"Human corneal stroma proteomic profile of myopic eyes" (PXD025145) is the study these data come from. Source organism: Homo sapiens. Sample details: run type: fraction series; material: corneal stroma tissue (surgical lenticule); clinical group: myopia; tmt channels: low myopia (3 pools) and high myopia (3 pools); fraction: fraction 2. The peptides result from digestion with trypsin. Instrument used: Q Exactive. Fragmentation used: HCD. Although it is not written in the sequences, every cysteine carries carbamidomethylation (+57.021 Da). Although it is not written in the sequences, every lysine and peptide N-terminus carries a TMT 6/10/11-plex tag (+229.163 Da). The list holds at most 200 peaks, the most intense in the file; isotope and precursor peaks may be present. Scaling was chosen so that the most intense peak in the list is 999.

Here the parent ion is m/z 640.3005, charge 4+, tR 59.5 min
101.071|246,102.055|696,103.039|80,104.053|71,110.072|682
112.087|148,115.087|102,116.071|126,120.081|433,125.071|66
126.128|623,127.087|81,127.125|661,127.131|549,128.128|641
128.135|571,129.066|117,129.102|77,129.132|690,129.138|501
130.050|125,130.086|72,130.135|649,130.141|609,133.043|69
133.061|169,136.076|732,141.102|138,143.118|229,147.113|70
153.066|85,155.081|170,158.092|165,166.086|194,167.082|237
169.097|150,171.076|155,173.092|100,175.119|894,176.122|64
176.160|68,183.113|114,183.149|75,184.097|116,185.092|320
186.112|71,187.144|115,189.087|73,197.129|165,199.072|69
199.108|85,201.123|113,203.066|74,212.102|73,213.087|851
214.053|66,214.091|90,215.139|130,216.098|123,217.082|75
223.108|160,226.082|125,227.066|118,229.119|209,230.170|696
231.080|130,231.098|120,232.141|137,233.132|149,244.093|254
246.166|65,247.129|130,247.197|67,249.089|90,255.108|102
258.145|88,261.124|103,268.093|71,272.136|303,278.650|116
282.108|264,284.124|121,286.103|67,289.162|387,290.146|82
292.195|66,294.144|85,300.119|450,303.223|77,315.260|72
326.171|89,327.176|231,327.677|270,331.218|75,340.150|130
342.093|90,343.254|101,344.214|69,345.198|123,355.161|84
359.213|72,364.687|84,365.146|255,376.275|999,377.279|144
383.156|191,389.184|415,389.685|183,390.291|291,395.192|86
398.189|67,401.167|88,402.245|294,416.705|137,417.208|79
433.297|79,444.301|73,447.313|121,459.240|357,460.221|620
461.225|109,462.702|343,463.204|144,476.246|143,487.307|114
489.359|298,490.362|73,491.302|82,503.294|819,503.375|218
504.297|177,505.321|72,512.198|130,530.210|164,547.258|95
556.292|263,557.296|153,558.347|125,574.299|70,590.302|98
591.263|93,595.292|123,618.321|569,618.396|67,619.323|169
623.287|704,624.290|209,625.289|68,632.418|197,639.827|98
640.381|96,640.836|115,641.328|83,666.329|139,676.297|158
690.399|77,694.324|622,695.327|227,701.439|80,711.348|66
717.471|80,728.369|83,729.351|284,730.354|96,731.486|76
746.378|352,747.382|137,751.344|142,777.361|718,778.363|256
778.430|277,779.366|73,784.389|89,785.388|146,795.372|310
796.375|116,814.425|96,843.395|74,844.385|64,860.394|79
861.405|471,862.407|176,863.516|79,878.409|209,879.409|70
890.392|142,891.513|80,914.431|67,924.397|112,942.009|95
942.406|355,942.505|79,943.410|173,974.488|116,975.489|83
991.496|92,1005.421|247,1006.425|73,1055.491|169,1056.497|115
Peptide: N(+0.98)DYATM(+15.99)LPDSTEIDQDTINR [99%]
Calculated monoisotopic mass: 2557.1693 Da; Mass error: +1.4 ppm; Protein's organism: Homo sapiens; Order taken from the database: P8-E12
Labelled peaks:
ion	m/z
y(1)	175.119
y(2)	289.162
y(3)	402.245
y(4)	503.294
y(5)	618.321
y(6)	746.378
y(7)	861.405
y(8)	974.488
b(1)	345.198
b(2)	460.221
b(3)	623.287
b(4)	694.324
b(5)	795.372
b(6)	942.406
b(7)	1055.491
y(1)-NH3	158.092
y(2)-NH3	272.136
y(6)-H2O	728.369
y(6)-NH3	729.351
y(6)-H2O²⁺	364.687
y(7)-H2O	843.395
y(7)-NH3	844.385
b(5)-H2O	777.361
b(6)-CH4SO	878.409
b(6)-H2O	924.397
b(7)-CH4SO	991.496
a(3)	595.292
a(4)	666.329
int. PDS-H2O	282.108
int. PDS	300.119
int. LPD	326.171
int. PDST	401.167
int. PDSTE	530.210
imm(Q)	101.071
imm(E)	102.055
imm(M)	104.053
imm(R-NH3)	112.087
imm(Y)	136.076
intact tag	230.170
reporter	126.128
reporter	127.125
reporter	127.131
reporter	128.128
reporter	128.135
reporter	129.132
reporter	129.138
reporter	130.135
reporter	130.141
y(1)+i	176.122
b(2)+i	461.225
y(4)+i	504.297
y(5)+i	619.323
b(3)+i	624.290
b(3)+2i	625.289
b(4)+i	695.327
y(6)-NH3+i	730.354
y(6)+i	747.382
b(5)-H2O+i	778.363
b(5)-H2O+2i	779.366
b(5)+i	796.375
y(7)+i	862.407
b(6)-CH4SO+i	879.409
b(6)+i	943.410
y(8)+i	975.489
b(7)+i	1056.497